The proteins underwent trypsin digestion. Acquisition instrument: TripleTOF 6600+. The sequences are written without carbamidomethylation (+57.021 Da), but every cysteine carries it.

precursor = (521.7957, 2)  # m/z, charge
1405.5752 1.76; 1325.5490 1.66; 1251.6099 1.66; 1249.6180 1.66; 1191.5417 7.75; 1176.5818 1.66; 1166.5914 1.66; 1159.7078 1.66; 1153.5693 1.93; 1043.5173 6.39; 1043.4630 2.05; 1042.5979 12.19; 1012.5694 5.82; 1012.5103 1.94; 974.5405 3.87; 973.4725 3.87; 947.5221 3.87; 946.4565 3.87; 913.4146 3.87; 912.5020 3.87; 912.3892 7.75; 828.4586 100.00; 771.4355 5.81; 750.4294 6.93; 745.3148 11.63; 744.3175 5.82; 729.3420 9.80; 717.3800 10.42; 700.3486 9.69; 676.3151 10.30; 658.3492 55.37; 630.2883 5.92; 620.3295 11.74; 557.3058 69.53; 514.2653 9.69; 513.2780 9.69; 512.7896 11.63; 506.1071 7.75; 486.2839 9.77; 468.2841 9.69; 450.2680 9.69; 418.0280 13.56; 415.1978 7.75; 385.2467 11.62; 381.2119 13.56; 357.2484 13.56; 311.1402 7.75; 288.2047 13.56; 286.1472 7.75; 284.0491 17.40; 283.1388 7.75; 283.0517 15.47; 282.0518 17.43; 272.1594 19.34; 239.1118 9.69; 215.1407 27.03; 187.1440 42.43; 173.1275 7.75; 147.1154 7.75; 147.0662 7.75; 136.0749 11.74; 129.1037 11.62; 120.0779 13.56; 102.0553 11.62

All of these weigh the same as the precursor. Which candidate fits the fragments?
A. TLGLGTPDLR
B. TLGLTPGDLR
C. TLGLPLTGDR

Final answer: B, TLGLTPGDLR. Match counts for b and y ions: 7 for A, 9 for B and 6 for C.

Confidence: 0.98
Assignments: a2 (187.1440), b2 (215.1407), b3 (272.1594), y2 (288.2047), a4 (357.2484), b4 (385.2467), b5-H2O (468.2841), b5 (486.2839), precursor-H2O++ (512.7896), precursor-NH3++ (513.2780), y5 (557.3058), y6 (658.3492), y7 (771.4355), y8 (828.4586), precursor (1042.5979)